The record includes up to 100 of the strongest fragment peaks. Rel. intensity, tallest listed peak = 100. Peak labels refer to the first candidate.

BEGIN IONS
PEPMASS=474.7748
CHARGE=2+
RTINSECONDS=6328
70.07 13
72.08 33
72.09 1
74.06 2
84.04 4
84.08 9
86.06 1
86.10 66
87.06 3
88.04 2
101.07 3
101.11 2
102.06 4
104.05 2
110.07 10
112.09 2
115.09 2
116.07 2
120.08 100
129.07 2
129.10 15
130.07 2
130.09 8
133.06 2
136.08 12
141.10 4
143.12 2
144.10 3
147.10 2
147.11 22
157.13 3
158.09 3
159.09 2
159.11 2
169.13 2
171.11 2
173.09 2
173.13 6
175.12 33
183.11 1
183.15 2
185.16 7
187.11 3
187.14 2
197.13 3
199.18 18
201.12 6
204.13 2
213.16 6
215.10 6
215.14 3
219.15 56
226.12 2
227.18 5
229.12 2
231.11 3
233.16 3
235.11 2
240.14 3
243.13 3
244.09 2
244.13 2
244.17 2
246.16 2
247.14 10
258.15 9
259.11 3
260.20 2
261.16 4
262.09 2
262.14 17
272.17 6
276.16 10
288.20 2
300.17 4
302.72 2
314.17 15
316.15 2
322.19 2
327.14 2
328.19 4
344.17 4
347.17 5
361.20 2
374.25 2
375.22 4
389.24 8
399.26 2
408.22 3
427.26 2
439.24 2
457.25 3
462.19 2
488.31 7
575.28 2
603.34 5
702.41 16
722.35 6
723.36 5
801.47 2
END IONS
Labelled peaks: 72.08 is imm V, 84.04 is imm E-H2O, 84.08 is imm K-NH3, 86.10 is imm L/I, 88.04 is imm D, 101.11 is imm K, 102.06 is imm E, 120.08 is imm F, 129.10 is y1-H2O, 130.09 is y1-NH3, 147.11 is y1, 185.16 is int. VL-CO, 187.11 is int. VD-CO, 213.16 is int. VL, 215.10 is int. VD, 215.14 is int. LE-CO, 219.15 is a2, 243.13 is int. LE, 247.14 is b2, 258.15 is y2-H2O, 276.16 is y2, 314.17 is int. VVD, 328.19 is int. DVL, 389.24 is y3, 427.26 is int. VDVL, 488.31 is y4, 603.34 is y5, 702.41 is y6, 801.47 is y7
Proposed peptides: {"FVVDVLEK": "99%"}
PTMs: none; Calculated monoisotopic mass: 947.5328 Da; Precursor error: +2.4 ppm; Bonds covered: 7 of 7; Measured neutral mass: 947.535 Da

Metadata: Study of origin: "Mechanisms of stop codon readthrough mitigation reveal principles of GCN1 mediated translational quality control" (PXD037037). Organisms in this study: Caenorhabditis elegans and Homo sapiens. Proteolysis: trypsin. Instrument: Q Exactive HF (fragmentation by HCD).